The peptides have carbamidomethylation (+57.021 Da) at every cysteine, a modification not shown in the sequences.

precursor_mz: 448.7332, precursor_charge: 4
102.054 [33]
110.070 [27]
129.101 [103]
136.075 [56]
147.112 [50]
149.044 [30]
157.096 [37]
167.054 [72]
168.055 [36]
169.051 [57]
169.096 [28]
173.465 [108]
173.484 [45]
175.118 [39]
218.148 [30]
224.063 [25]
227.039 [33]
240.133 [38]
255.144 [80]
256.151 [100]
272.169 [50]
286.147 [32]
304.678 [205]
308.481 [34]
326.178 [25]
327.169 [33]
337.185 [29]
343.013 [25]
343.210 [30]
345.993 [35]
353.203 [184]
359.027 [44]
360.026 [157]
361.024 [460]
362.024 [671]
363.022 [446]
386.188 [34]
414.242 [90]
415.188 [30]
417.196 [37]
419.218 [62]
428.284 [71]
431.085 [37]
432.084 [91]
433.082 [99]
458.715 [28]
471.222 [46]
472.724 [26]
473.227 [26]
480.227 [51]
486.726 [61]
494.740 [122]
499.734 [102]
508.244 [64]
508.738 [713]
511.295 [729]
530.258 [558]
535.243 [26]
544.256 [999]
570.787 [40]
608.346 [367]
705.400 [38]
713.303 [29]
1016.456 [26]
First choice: RREEAESTGAPPPAAPR - 0.99
PTMs: none; Calculated mass: 1790.9024 Da; Share of listed intensity explained: 50%; Residues whose order the peaks leave open: R1-E4, A5-E6, S7-T8
Peak identities:
- 175.118: y1+
- 272.169: y2+
- 343.210: y3+
- 414.242: y4+
- 511.295: y5+
- 256.151: y5++
- 608.346: y6+
- 304.678: y6++
- 705.400: y7+
- 353.203: y7++
- 286.147: b4++
- 386.188: b6++
- 480.227: b8++
- 508.738: b9++
- 544.256: b10++
- 255.144: y2-NH3+
- 326.178: y3-NH3+
- 471.222: b8-H2O++
- 499.734: b9-H2O++
- 169.096: internal AP
- 240.133: internal PAA
- 337.185: internal PPAA
- 415.188: internal REE
- 102.054: immonium E

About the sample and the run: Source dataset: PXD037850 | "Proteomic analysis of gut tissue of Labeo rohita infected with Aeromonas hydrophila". Taxonomy: Labeo rohita. The sample: material: intestine tissue; treatment: vehicle (PBS injection); time: 48 hours post infection. Proteolysis: trypsin. Instrument: Orbitrap Fusion, HCD.